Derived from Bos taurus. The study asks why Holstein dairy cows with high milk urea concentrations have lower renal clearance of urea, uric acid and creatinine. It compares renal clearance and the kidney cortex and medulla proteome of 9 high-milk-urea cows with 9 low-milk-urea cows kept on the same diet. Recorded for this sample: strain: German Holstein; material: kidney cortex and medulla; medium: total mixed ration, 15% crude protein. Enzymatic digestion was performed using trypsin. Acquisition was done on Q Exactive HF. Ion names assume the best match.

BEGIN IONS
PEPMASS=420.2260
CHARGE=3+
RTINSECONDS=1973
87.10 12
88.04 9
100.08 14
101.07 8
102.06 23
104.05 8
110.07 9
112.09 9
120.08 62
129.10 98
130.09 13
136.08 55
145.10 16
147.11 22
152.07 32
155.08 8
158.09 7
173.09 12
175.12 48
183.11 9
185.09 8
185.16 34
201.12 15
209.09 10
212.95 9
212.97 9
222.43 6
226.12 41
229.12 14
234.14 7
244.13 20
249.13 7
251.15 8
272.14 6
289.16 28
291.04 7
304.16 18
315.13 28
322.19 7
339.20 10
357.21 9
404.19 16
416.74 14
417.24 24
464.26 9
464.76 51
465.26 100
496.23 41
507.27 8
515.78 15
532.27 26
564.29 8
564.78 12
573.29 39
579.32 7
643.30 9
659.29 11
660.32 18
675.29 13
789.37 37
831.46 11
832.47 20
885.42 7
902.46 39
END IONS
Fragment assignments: {"175.12": "y1 +R", "304.16": "y2 +E", "417.24": "y3 +I", "532.27": "y4 +D", "789.37": "y6 +EQ", "902.46": "y7 +L", "515.78": "y8++ +K", "573.29": "y9++ +D", "229.12": "b2 +ID", "357.21": "b3 +K", "158.09": "y1-NH3", "643.30": "y5-NH3", "507.27": "y8-NH3++", "564.29": "y9-H2O++", "564.78": "y9-NH3++", "339.20": "b3-H2O", "201.12": "a2", "88.04": "imm. D", "101.07": "imm. Q", "102.06": "imm. E", "112.09": "imm. R-NH3"}
Top hit: IDKLEQDIER, probability 0.99
Mods: none | Elemental formula: C53H91N15O20 | Mass error: -0.2 ppm | Share of listed intensity explained: 30% | Bonds covered: 8 of 9 | Protein match: Zinc finger CCCH domain-containing protein 15 (ZC3H15, Q1RMM1) | Organism: Bos taurus | Stretches of unproven order: E5-Q6